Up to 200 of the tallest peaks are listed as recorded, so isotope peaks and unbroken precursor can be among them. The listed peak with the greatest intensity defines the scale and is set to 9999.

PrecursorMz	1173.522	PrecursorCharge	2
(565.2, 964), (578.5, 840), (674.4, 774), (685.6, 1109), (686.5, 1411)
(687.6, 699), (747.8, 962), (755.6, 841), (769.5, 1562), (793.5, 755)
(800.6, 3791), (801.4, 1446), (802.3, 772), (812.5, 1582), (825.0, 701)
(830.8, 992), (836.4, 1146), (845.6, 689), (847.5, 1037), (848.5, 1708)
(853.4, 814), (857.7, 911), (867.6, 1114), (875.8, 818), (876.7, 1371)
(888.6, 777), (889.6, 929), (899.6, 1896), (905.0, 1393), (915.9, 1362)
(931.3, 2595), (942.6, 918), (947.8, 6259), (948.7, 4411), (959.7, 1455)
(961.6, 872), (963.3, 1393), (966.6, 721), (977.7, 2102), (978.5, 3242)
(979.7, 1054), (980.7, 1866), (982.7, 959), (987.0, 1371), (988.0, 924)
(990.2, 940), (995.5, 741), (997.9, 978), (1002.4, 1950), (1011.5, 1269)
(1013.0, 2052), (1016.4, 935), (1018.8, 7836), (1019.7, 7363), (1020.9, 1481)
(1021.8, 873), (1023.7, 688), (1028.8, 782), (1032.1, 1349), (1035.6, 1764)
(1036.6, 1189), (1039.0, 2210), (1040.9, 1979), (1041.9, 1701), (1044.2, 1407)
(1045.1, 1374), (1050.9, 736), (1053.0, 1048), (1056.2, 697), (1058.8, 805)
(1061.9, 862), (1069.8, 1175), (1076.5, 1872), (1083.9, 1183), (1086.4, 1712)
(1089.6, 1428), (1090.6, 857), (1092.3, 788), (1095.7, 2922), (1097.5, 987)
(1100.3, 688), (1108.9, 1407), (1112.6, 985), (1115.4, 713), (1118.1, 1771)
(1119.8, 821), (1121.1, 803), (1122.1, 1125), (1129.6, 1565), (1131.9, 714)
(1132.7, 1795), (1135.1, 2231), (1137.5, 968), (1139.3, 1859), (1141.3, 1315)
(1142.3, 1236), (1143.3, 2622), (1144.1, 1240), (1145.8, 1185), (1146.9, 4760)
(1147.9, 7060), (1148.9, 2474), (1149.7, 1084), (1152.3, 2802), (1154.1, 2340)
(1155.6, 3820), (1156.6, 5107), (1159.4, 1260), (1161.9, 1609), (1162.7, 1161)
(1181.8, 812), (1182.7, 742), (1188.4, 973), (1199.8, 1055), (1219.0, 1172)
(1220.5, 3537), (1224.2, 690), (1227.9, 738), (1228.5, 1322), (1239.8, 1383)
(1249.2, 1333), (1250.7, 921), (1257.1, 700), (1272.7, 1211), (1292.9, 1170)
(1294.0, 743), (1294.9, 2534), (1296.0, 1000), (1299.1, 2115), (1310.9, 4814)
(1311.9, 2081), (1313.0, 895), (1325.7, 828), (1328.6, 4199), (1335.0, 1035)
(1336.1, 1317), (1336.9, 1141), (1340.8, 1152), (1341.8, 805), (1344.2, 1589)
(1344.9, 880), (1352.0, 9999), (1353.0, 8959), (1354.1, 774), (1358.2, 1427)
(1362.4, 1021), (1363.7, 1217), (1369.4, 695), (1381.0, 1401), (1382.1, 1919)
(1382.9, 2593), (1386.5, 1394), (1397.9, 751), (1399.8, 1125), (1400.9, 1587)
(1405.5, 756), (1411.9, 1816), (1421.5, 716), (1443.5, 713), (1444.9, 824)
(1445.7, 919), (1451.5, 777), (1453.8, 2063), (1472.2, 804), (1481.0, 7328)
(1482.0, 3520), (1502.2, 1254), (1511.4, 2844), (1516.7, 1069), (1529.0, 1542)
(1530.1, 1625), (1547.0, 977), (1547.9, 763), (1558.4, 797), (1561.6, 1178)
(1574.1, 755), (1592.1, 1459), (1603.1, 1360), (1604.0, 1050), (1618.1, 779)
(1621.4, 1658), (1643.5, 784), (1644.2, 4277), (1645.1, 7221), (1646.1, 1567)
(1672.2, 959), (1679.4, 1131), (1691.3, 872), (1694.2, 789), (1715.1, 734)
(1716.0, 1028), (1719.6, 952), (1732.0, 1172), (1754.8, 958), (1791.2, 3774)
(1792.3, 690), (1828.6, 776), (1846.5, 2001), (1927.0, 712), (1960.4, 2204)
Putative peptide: TGFSYFYEGFEAFNALDDPR (almost certain, 99%)
Calculated monoisotopic mass: 2345.0277 Da | Intensity explained: 30% | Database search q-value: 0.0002 | Stretches of unproven order: T1-Y5, L16-R20
Annotated peaks: {"685.6": "b6-H2O", "686.5": "y6", "687.6": "y6 iso1", "800.6": "y7", "801.4": "y7 iso1", "848.5": "b7-H2O", "947.8": "y8", "948.7": "y8 iso1", "977.7": "b8-H2O or y16++", "995.5": "b8", "1018.8": "y9", "1147.9": "y10", "1148.9": "y10 iso1", "1181.8": "b10-H2O", "1182.7": "b10-H2O iso1", "1199.8": "b10", "1294.9": "y11", "1296.0": "y11 iso1", "1310.9": "b11-H2O", "1311.9": "b11-H2O iso1", "1328.6": "b11", "1352.0": "y12", "1353.0": "y12 iso1", "1399.8": "b12", "1481.0": "y13", "1482.0": "y13 iso1", "1547.0": "b13", "1547.9": "b13 iso1", "1644.2": "y14", "1715.1": "b15-NH3", "1732.0": "b15", "1791.2": "y15", "1792.3": "y15 iso1"}

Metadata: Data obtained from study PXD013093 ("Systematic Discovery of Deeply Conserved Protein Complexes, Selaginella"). The sample was prepared from Selaginella moellendorffii. The peptides result from digestion with trypsin. Note that the instrument was Orbitrap Fusion Lumos. Fragments were measured at unit resolution, so match them within 0.5 m/z.